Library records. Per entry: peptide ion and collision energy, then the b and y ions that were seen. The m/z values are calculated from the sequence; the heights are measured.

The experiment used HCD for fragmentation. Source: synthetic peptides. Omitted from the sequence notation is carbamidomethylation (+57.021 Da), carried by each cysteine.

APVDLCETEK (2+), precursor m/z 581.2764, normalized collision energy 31
(147.113, 6) <y1>
(169.097, 38) <b2>
(268.166, 6) <b3>
(276.155, 3) <y2>
(377.203, 10) <y3>
(383.193, 8) <b4>
(496.277, 2) <b5>
(497.232, 2) <y8++>
(506.246, 5) <y4>
(545.758, 100) <y9++>
(666.276, 20) <y5>
(779.360, 25) <y6>
(894.387, 94) <y7>
(993.456, 61) <y8>
(1090.509, 7) <y9>

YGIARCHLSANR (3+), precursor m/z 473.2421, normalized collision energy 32
(175.119, 8) <y1>
(221.092, 5) <b2>
(289.162, 1) <y2>
(334.176, 4) <b3>
(349.191, 2) <y6++>
(360.199, 5) <y3>
(429.206, 2) <y7++>
(429.706, 10) <b7++>
(447.231, 38) <y4>
(486.248, 2) <b8++>
(507.257, 5) <y8++>
(542.775, 28) <y9++>
(560.315, 17) <y5>
(561.314, 4) <b5>
(599.317, 23) <y10++>
(627.828, 100) <y11++>
(697.374, 3) <y6>
(721.345, 2) <b6>
(857.405, 3) <y7>
(858.404, 10) <b7>

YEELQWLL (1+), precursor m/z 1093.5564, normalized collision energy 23
(293.113, 6) <b2>
(422.156, 18) <b3>
(431.265, 5) <y3>
(535.240, 20) <b4>
(559.324, 16) <y4>
(663.298, 51) <b5>
(672.408, 5) <y5>
(801.451, 3) <y6>
(849.378, 94) <b6>
(962.462, 100) <b7>

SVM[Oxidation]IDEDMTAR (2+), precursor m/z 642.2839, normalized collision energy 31
(175.119, 9) <y1>
(187.108, 24) <b2>
(246.156, 5) <y2>
(334.143, 36) <b3>
(347.204, 9) <y3>
(447.227, 1) <b4>
(478.244, 24) <y4>
(549.234, 12) <y9++>
(593.271, 19) <y5>
(722.314, 35) <y6>
(837.341, 100) <y7>
(950.425, 69) <y8>
(1097.460, 22) <y9>

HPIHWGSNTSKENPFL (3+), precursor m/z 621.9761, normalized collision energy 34
(132.102, 57) <y1>
(235.119, 72) <b2>
(243.135, 21) <b4++>
(279.170, 29) <y2>
(336.174, 21) <b5++>
(348.203, 62) <b3>
(364.685, 36) <b6++>
(376.223, 46) <y3>
(408.201, 17) <b7++>
(465.222, 29) <b8++>
(468.245, 6) <y8++>
(485.262, 100) <b4>
(490.266, 12) <y4>
(515.746, 17) <b9++>
(559.262, 13) <b10++>
(619.309, 11) <y5>
(623.310, 11) <b11++>
(671.341, 11) <b5>
(687.831, 18) <b12++>
(728.363, 11) <b6>
(744.853, 26) <b13++>
(747.404, 11) <y6>
(793.379, 7) <b14++>
(815.395, 7) <b7>
(834.436, 11) <y7>
(929.438, 6) <b8>
(935.483, 6) <y8>
(1193.580, 5) <y11>

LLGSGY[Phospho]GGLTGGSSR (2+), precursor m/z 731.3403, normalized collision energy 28
(175.119, 5) <y1>
(227.175, 38) <b2>
(262.151, 6) <y2>
(284.197, 15) <b3>
(349.183, 5) <y3>
(371.229, 6) <b4>
(406.204, 12) <y4>
(428.250, 2) <b5>
(463.226, 42) <y5>
(517.719, 2) <y10++>
(546.229, 17) <y11++>
(564.274, 47) <y6>
(589.746, 26) <y12++>
(618.256, 82) <y13++>
(671.280, 7) <b6>
(674.798, 49) <y14++>
(677.358, 10) <y7>
(728.302, 1) <b7>
(734.379, 19) <y8>
(785.323, 3) <b8>
(791.401, 63) <y9>
(898.407, 3) <b9>
(999.455, 2) <b10>
(1034.430, 18) <y10>
(1091.452, 48) <y11>
(1178.484, 22) <y12>
(1235.505, 100) <y13>
(1348.589, 2) <y14>

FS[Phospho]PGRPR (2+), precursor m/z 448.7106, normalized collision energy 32
(175.119, 9) <y1>
(243.151, 2) <y4++>
(272.172, 21) <y2>
(291.677, 100) <y5++>
(428.273, 2) <y3>
(485.294, 7) <y4>
(582.347, 11) <y5>

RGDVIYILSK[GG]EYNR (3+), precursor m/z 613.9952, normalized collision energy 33
(175.119, 7) <y1>
(289.162, 7) <y2>
(329.157, 8) <b3>
(352.690, 5) <b6++>
(409.232, 3) <b7++>
(412.206, 6) <y5++>
(428.225, 16) <b4>
(452.225, 17) <y3>
(455.723, 10) <y6++>
(512.265, 7) <y7++>
(541.309, 62) <b5>
(581.268, 35) <y4>
(704.373, 100) <b6>
(817.457, 57) <b7>
(823.406, 24) <y5>
(910.438, 91) <y6>
(930.541, 15) <b8>
(1017.573, 5) <b9>
(1023.522, 59) <y7>
(1136.606, 12) <y8>
(1299.669, 6) <y9>

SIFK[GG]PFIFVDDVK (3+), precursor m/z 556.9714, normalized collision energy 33
(147.113, 12) <y1>
(201.123, 38) <b2>
(246.181, 35) <y2>
(348.192, 5) <b3>
(361.208, 11) <y3>
(361.690, 4) <y6++>
(476.235, 32) <y4>
(540.292, 7) <y9++>
(575.304, 49) <y5>
(590.330, 7) <b4>
(661.361, 12) <y10++>
(687.382, 2) <b5>
(722.372, 95) <y6>
(734.895, 4) <y11++>
(835.456, 31) <y7>
(947.535, 7) <b7>
(982.524, 10) <y8>
(1079.577, 100) <y9>
(1094.603, 1) <b8>